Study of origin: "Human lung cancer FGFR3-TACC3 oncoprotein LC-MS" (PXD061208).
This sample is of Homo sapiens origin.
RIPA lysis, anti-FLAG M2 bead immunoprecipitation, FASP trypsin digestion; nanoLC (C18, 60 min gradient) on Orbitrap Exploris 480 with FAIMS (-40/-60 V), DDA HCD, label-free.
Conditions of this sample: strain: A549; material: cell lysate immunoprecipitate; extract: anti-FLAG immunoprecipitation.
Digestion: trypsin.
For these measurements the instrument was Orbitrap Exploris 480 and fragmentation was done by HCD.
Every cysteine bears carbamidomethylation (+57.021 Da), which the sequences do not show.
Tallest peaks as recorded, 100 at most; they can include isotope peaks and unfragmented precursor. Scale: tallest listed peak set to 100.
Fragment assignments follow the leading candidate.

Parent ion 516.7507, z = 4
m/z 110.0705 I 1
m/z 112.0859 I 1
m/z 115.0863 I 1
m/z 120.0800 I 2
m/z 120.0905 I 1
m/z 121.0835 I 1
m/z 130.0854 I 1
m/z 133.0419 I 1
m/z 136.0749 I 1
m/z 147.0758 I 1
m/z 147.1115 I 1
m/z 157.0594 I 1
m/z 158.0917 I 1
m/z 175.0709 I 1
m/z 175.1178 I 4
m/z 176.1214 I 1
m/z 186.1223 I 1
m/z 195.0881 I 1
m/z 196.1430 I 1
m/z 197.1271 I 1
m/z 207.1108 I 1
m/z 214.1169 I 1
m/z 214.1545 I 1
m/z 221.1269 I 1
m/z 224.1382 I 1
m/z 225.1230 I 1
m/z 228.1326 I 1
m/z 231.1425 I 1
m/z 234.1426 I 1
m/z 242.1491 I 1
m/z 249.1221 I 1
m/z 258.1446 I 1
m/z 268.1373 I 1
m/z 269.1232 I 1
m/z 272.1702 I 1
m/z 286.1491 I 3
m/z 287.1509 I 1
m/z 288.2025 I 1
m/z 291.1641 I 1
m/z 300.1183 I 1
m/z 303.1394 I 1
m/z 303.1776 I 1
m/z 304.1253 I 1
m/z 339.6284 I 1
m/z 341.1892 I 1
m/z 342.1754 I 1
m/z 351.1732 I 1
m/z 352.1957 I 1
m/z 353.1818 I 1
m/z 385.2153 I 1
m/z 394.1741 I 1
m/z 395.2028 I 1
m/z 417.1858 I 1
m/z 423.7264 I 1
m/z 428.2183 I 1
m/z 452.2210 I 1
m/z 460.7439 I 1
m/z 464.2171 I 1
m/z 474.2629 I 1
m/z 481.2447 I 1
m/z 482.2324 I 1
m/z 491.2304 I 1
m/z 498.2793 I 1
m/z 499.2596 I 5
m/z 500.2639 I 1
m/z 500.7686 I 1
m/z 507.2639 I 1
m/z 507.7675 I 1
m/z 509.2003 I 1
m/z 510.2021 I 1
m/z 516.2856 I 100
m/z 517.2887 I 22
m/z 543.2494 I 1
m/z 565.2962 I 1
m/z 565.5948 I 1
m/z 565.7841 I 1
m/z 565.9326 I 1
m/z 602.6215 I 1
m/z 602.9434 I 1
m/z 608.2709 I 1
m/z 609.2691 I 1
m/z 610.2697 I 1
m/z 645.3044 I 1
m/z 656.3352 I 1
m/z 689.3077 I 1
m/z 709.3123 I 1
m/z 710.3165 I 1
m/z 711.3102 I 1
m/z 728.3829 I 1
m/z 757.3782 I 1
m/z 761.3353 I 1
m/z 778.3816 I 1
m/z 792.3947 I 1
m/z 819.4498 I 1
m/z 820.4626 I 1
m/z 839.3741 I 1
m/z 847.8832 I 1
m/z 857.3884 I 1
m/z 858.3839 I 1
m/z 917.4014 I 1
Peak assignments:
- 147.1115: y1
- 234.1426: y2
- 291.1641: y3
- 428.2183: y4
- 543.2494: y5
- 656.3352: y6
- 757.3782: y7
- 917.4014: y8
- 847.8832: y16^2+
- 565.5948: y16^3+
- 242.1491: b2
- 130.0854: y1-NH3
- 839.3741: y16-NH3^2+
- 224.1382: b2-H2O
- 225.1230: b2-NH3
- 352.1957: b3-H2O
- 353.1818: b3-NH3
- 423.7264: b8-H2O^2+
- 565.2962: b11-H2O^2+
- 565.7841: b11-NH3^2+
- 645.3044: b12-H2O^2+
- 214.1545: a2
- 110.0705: Imm-H
- 112.0859: Imm-R-NH3
- 133.0419: Imm-C(cam)
- 565.9326: y16^3+ iso1
Assignment: QLQPSRPGPGECTLDHGSK
Chance of being right: 0.90
Close rivals: nothing close
PTMs: only the fixed ones; Calculated mass: 2062.9854 Da; Bonds covered: 10 of 18; Protein: Tonsoku-like protein (TONSL, Q96HA7); Organism: Homo sapiens; Neutral mass: 2062.974 Da; Residues the ladder does not order: Q1-L2, P4-E11